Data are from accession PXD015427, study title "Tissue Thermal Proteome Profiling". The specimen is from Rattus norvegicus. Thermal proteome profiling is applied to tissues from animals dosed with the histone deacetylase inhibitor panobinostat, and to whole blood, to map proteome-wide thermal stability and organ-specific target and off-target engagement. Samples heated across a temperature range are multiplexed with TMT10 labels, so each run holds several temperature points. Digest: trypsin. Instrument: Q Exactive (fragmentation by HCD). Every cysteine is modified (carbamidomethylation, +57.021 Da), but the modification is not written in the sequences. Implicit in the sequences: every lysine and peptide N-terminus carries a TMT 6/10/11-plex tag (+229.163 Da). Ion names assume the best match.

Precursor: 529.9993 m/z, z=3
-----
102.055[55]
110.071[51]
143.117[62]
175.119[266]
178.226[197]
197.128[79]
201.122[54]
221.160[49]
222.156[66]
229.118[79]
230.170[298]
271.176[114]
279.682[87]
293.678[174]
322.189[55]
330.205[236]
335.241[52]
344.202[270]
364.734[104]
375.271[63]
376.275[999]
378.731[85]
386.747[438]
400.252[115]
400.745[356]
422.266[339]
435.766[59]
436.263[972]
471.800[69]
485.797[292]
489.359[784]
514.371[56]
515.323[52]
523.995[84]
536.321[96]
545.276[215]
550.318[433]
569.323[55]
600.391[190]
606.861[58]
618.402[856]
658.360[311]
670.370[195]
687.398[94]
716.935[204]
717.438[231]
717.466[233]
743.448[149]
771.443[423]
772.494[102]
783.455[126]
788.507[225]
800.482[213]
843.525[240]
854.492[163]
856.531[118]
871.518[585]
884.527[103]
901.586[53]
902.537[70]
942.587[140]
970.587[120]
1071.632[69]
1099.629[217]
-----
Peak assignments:
* 102.055 = E immonium
* 201.122 = int VE-CO
* 229.118 = int VE
* 230.170 = intact tag
* 293.678 = b3^2+
* 344.202 = b4^2+
* 376.275 = y1
* 400.745 = b5^2+
* 436.263 = b6^2+
* 485.797 = b7^2+
* 489.359 = y2
* 523.995 = p-H2O^3+
* 550.318 = b8^2+
* 569.323 = b3-NH3
* 600.391 = y3-H2O
* 606.861 = b9^2+
* 618.402 = y3
* 670.370 = b4-NH3
* 687.398 = b4
* 717.466 = y4
* 783.455 = b5-NH3
* 788.507 = y5
* 800.482 = b5
* 843.525 = a6
* 854.492 = b6-NH3
* 871.518 = b6
* 901.586 = y6
* 942.587 = a7
* 970.587 = b7
* 1071.632 = a8
* 1099.629 = b8
ID: RAETLAVEIK
Confidence: confident
Could also be: none in contention
Modified residues: only the fixed ones
Molecular formula: C65[13C]8H128N16[15N]2O20
Theoretical neutral mass: 1586.9761 Da
Share of listed intensity explained: 65%
Bond coverage: 7 of 9
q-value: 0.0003
Protein: Intraflagellar transport 74 homolog (Chlamydomonas) (Ift74, F7FIM8)
Taxon: Rattus norvegicus
Neutral mass: 1586.976 Da
Order not fixed by the main ion series: R1-E3